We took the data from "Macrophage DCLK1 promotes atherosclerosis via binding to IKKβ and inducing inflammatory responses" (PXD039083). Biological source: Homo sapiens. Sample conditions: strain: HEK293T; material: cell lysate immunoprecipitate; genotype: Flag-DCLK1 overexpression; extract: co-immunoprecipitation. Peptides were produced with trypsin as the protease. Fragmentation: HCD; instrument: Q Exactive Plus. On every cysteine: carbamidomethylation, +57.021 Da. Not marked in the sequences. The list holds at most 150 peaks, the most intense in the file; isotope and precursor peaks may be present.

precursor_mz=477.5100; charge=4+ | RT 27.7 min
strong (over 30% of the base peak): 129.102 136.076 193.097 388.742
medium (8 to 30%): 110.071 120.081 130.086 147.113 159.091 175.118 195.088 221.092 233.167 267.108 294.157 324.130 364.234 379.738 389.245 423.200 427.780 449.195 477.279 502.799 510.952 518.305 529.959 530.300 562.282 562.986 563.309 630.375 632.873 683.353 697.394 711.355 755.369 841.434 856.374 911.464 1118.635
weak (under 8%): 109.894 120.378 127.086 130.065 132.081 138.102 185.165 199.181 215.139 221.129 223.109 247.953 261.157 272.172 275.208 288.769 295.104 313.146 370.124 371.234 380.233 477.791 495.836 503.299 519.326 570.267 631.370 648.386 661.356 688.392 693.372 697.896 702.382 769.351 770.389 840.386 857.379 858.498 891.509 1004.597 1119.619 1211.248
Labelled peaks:
- 147.113: y1 +K
- 275.208: y2 +K
- 519.326: y4 +PF
- 388.742: y6^2 +TR
- 891.509: y7 +D
- 1004.597: y8 +L
- 502.799: y8^2
- 632.873: y10^2 +FI
- 697.394: y11^2 +E
- 510.952: y12^3 +H
- 529.959: y13^3 +G
- 562.986: y14^3 +V
- 221.092: b2 +GY
- 129.102: y1-18
- 130.086: y1-17
- 379.738: y6-18^2
- 380.233: y6-17^2
- 688.392: y11-18^2
- 193.097: a2
- 195.088: GH internal
- 233.167: FI-28 internal
- 261.157: FI internal
- 267.108: HE internal
- 294.157: VGH internal
- 324.130: GHE internal
- 423.200: VGHE internal
- 110.071: imm. H
- 120.081: imm. F
- 136.076: imm. Y
- 389.245: y6^2+i
- 503.299: y8^2+i
- 697.896: y11^2+i
Leading candidate: GYVGHEFILDTRPFKK
Certainty: 0.99
Other candidates: none close
Modified residues: none
Calculated mass: 1906.0101 Da
Error: +0.4 ppm
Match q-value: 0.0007
Protein: Glycine dehydrogenase (decarboxylating), mitochondrial (GLDC, P23378)
Residues: 857-872
Organism: Homo sapiens
Precursor neutral mass: 1906.011 Da
Residues the ladder does not order: G1-Y2, F7-I8, T11-R12, P13-F14